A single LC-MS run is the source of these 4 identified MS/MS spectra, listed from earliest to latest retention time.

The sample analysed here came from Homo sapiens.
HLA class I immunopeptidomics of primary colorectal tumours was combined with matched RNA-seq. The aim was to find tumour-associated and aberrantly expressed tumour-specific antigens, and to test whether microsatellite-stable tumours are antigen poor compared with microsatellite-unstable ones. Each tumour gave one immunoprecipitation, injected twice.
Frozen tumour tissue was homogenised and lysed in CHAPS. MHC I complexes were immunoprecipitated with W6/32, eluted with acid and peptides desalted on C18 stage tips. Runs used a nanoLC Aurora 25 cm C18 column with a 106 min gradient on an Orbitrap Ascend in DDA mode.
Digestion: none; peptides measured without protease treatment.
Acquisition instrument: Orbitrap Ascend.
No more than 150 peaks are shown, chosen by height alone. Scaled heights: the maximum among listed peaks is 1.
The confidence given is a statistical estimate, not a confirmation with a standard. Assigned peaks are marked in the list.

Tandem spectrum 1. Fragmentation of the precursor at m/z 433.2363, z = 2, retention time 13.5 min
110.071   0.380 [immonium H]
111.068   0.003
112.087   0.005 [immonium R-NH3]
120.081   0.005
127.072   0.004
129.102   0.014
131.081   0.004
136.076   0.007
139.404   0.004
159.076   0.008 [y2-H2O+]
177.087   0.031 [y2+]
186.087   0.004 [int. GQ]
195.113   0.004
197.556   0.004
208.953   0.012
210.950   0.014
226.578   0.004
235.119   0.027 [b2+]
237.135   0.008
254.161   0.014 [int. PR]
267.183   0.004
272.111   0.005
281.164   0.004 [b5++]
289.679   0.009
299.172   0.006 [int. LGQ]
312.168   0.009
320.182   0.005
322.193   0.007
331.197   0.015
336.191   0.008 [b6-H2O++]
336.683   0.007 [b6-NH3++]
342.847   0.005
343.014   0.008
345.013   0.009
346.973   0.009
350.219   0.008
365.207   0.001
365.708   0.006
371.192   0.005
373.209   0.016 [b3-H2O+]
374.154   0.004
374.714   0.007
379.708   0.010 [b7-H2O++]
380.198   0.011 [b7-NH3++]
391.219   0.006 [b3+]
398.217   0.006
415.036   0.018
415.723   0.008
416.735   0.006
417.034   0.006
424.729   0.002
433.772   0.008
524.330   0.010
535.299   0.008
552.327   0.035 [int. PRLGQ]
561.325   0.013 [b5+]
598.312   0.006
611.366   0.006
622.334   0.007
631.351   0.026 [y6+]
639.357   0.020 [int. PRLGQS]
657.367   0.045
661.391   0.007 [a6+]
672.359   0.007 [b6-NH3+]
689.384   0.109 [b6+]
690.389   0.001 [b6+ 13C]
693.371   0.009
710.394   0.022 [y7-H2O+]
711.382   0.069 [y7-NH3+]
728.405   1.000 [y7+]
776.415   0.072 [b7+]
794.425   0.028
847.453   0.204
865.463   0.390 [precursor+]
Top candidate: HPRLGQSA
Estimated probability: 99%
PTMs: none
Precursor error: +1.7 ppm
Species: Homo sapiens

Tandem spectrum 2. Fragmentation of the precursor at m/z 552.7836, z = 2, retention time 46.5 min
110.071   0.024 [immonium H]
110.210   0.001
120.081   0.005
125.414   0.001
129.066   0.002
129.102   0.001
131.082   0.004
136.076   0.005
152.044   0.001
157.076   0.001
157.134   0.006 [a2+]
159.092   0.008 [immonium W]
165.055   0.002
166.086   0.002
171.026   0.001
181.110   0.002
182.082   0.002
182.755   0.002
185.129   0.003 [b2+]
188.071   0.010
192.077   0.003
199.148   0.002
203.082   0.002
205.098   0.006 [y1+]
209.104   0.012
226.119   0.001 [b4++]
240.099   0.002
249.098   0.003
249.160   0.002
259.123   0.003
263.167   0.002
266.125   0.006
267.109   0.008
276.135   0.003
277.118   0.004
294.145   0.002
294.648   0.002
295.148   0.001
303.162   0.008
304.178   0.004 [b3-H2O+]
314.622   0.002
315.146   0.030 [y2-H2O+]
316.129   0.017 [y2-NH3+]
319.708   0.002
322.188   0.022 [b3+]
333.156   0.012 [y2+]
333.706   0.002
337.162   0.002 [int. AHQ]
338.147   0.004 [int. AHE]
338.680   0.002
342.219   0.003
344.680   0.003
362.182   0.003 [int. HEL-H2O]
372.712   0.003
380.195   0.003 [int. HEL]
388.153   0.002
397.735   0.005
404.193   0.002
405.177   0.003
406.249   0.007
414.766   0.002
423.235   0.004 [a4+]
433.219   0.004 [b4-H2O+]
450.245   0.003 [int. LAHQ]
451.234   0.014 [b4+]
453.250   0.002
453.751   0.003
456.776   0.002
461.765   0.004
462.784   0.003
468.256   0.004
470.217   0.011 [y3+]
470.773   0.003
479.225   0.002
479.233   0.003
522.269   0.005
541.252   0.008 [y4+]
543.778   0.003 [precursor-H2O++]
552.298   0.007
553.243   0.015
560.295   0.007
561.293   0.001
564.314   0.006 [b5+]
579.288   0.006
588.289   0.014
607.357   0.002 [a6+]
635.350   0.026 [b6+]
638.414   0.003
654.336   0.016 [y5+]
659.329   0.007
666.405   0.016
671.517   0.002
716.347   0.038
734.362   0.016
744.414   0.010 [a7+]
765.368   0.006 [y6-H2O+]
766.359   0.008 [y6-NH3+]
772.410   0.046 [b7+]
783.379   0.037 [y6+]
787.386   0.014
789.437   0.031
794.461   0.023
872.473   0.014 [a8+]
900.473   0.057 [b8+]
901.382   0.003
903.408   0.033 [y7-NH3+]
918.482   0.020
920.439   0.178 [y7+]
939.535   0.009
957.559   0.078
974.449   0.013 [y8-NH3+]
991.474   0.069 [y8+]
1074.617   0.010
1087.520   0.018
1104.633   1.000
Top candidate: IAHELAHQW
Estimated probability: 99%
PTMs: none
Precursor error: +1.3 ppm

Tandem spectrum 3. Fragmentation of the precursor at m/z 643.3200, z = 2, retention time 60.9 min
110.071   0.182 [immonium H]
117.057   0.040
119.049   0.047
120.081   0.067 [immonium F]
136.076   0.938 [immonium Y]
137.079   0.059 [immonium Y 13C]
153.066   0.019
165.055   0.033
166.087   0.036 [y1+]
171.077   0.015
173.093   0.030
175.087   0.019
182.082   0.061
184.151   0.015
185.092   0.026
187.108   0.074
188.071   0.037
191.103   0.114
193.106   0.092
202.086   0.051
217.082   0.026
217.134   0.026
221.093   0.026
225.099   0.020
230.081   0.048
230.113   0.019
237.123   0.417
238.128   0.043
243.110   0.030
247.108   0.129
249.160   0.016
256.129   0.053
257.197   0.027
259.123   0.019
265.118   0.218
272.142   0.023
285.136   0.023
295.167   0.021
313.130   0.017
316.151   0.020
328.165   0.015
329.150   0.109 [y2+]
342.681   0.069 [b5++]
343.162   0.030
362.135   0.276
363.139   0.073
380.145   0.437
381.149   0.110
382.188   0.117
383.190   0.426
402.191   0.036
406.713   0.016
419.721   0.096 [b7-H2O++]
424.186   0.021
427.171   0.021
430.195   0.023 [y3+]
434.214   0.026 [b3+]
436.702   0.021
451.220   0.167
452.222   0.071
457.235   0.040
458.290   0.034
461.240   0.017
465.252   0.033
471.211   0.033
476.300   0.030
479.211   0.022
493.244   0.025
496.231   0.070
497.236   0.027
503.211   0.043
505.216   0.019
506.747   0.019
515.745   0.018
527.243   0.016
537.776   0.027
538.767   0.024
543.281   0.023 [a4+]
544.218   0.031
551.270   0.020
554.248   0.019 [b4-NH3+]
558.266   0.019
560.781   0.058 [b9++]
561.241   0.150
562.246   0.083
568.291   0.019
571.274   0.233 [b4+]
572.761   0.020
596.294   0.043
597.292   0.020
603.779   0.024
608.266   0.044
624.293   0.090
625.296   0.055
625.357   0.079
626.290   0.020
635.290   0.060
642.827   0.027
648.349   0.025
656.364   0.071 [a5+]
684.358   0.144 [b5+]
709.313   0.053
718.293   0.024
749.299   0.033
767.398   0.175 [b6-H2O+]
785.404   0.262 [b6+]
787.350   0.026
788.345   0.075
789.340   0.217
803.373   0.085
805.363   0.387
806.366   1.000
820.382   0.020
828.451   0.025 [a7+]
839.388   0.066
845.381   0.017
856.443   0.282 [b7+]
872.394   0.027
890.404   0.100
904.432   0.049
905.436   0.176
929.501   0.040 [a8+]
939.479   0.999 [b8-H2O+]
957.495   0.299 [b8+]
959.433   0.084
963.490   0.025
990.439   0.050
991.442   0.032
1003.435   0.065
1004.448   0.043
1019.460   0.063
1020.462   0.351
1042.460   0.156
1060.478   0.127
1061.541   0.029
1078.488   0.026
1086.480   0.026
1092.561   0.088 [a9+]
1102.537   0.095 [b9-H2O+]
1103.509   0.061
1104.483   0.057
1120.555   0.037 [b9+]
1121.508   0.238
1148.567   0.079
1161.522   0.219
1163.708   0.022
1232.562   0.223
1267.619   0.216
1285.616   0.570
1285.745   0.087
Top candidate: RYNHITATYF
Estimated probability: 99%
PTMs: none
Precursor error: +0.3 ppm
Species: Homo sapiens
Looks chimeric with: YTDVPFHNQY, charge 2, m/z 642.29; its peaks: y1+ at 182.082; b2+ at 265.118; b3+ at 380.145; y3+ at 424.186; b4+ at 479.211; y4+ at 561.241; y6+ at 805.363; y7+ at 904.432; y8+ at 1019.460

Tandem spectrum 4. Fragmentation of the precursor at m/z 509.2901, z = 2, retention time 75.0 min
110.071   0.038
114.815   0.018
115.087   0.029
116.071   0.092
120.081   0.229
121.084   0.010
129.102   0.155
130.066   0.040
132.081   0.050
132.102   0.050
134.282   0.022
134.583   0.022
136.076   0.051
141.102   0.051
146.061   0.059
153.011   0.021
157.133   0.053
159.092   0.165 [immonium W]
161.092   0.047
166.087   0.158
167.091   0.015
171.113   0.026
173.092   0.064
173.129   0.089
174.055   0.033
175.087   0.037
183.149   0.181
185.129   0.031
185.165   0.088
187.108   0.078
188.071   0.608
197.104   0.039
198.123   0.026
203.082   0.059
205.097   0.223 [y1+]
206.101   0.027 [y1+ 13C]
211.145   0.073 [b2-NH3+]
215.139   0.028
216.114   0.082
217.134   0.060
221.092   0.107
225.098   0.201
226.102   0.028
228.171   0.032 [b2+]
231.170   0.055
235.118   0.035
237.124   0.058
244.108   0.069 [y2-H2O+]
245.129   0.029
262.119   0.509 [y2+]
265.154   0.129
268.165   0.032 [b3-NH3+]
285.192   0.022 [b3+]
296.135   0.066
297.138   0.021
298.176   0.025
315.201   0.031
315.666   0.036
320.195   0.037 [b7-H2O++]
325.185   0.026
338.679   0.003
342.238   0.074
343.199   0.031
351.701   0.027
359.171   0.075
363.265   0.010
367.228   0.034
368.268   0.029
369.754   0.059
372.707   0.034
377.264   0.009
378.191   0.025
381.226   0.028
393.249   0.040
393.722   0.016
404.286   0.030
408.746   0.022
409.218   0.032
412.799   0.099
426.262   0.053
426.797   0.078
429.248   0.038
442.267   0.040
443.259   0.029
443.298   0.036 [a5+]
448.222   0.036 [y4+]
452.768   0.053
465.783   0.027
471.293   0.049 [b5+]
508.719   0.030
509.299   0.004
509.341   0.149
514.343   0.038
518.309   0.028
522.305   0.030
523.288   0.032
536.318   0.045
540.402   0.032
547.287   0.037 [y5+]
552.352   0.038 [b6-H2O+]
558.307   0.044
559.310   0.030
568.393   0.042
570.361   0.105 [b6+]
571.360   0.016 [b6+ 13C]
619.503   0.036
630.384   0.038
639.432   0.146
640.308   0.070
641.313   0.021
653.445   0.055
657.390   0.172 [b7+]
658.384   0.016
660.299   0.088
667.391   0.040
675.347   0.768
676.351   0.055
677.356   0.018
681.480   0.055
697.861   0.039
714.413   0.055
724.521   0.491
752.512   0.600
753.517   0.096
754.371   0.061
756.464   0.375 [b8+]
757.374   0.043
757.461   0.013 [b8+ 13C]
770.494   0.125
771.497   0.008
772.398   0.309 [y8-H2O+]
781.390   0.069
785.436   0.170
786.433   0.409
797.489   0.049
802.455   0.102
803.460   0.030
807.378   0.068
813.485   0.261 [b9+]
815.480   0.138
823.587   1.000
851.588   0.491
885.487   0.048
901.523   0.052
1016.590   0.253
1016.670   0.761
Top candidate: KVGSVVSVGW
Estimated probability: 99%
PTMs: none
Precursor error: +0.2 ppm
Species: Homo sapiens